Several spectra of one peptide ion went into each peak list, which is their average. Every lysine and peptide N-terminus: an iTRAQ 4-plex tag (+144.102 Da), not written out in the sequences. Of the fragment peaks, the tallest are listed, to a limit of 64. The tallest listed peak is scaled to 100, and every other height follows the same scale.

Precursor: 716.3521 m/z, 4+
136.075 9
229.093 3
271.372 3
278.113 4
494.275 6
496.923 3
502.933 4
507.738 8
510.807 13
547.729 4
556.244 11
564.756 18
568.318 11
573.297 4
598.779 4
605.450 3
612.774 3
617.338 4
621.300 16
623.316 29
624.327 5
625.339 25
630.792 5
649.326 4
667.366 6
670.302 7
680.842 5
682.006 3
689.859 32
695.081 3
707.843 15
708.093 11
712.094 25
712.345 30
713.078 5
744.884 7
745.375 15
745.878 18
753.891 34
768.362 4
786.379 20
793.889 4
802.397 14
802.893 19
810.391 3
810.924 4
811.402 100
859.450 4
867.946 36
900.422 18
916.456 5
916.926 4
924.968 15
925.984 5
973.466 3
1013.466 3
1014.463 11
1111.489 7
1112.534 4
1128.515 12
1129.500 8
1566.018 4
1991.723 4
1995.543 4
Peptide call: VSYEYNNNLDQENDTNQNKK, high
PTMs: only the fixed ones
Elemental formula: C112[13C]9H188N33[15N]3O44
Monoisotopic mass: 2861.3793 Da
Intensity explained: 74%
Backbone bonds with an ion: 12 of 19
Stretches of unproven order: V1-Y3, T15-K20
Ion assignments:
| m/z | ion |
|---|---|
| 136.075 | imm. Y |
| 229.093 | int. NN |
| 278.113 | int. YN |
| 494.275 | b3 |
| 502.933 | y10^3 |
| 510.807 | y6^2 |
| 568.318 | y7^2 |
| 623.316 | b4 |
| 624.327 | b4+i |
| 625.339 | y8^2 |
| 689.859 | y9^2 |
| 712.094 | precursor-NH3^4 |
| 712.345 | precursor-NH3^4+i |
| 744.884 | y10-H2O^2 |
| 745.375 | y10-NH3^2 |
| 745.878 | y10-NH3^2+i |
| 753.891 | y10^2 |
| 768.362 | b5-H2O |
| 786.379 | b5 |
| 802.397 | y11-H2O^2 |
| 802.893 | y11-NH3^2 |
| 811.402 | y11^2 |
| 867.946 | y12^2 |
| 900.422 | b6 |
| 916.456 | y13-NH3^2 |
| 924.968 | y13^2 |
| 973.466 | y14-NH3^2 |
| 1014.463 | b7 |
| 1111.489 | b8-NH3 |
| 1128.515 | b8 |
| 1129.500 | b8+i |

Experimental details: Species sampled: Plasmodium falciparum. Tandem mass spectra were obtained by HCD.